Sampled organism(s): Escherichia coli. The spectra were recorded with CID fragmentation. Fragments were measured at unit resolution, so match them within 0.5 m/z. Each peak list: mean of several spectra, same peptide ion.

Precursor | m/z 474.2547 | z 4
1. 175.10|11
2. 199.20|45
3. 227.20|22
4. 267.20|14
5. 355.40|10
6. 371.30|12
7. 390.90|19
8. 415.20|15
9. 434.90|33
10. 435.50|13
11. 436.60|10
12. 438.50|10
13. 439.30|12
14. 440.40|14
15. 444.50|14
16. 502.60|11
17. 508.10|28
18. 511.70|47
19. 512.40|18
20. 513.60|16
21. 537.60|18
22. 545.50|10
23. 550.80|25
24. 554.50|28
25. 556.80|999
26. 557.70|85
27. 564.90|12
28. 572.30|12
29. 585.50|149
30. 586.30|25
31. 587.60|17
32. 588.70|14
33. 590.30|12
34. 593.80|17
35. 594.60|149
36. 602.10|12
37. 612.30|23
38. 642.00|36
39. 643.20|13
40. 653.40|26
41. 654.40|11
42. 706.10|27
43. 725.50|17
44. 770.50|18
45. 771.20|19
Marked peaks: 511.70 y8^2, 585.50 y9^2, 642.00 y10^2, 706.10 y11^2, 556.80 y14^3, 594.60 y15^3, 227.20 b2, 612.30 b6, 199.20 a2
Plausible peptides:
1) LLGAEQIFVVDHHPYR - 99%
Modified residues: none; Explained intensity: 70%; Backbone bonds with an ion: 6 of 15